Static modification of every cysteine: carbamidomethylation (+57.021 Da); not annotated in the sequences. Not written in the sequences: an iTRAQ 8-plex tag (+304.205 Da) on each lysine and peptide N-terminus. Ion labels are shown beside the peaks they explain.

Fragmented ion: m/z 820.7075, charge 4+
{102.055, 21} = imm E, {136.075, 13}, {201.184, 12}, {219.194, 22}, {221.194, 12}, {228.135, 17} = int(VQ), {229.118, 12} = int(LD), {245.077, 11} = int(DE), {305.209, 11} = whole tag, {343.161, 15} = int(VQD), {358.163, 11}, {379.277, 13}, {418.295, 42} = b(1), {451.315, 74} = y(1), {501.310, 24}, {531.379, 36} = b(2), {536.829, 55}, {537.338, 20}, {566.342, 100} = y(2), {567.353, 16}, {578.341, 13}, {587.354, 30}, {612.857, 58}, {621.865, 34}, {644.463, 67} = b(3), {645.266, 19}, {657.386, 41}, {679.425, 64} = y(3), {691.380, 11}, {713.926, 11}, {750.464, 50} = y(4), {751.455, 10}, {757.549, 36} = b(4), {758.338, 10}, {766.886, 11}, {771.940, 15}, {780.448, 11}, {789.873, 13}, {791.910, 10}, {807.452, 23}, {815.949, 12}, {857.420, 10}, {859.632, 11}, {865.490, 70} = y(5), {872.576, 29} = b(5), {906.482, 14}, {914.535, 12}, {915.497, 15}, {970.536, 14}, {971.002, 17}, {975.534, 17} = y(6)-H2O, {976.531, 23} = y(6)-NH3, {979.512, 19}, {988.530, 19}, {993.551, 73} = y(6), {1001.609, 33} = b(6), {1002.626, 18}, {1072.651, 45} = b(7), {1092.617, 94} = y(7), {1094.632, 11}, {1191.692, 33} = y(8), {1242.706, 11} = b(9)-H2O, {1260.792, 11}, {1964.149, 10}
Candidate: ILLLDEATSALDAESELVVQDALDK
Confidence: 99%
Modified residues: only the fixed ones
Chemical formula: C130[13C]14H243N33[15N]2O50
Calculated monoisotopic mass: 3278.7958 Da
Bonds covered: 15 of 24
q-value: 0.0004
From protein: ABC transporter (PHATRDRAFT_21548, B7G341)
Protein positions: 591-615
Measured neutral mass: 3278.801 Da

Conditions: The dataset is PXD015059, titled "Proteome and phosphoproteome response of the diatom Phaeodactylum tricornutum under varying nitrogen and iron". Source organism: Phaeodactylum tricornutum. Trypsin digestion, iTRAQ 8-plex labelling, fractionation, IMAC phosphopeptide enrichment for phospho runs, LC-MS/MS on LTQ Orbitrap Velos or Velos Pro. Sample conditions: material: cells. Digestion protease: trypsin. The spectra were recorded on LTQ Orbitrap Velos.